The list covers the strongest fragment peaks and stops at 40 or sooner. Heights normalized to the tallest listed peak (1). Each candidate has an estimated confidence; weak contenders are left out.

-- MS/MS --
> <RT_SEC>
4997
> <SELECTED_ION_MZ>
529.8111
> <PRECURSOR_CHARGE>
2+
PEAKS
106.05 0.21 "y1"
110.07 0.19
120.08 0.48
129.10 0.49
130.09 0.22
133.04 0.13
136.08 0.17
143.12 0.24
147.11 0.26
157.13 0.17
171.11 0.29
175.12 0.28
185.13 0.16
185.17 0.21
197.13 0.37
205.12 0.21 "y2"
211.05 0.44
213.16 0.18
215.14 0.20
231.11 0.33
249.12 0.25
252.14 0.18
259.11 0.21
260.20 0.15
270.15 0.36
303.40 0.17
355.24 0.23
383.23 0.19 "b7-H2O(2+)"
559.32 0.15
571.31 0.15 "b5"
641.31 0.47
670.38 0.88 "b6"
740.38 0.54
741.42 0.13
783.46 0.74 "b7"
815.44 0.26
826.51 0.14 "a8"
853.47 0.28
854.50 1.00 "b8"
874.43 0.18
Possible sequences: {"KLAEEVIAVS": "almost certain, 99%"}
Molecular formula: C47H83N11O16; Theoretical neutral mass: 1057.6019 Da; Intensity explained: 30%; Bonds covered: 5 of 9; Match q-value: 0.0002; Protein: Electron transfer flavoprotein subunit beta (Etfb, Q8MR58); Species: Drosophila melanogaster; Measured neutral mass: 1057.608 Da; Cleavage: one end was not made by the enzyme

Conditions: The sample was taken from Drosophila melanogaster. Cleaved with trypsin. MS/MS fragmentation: HCD.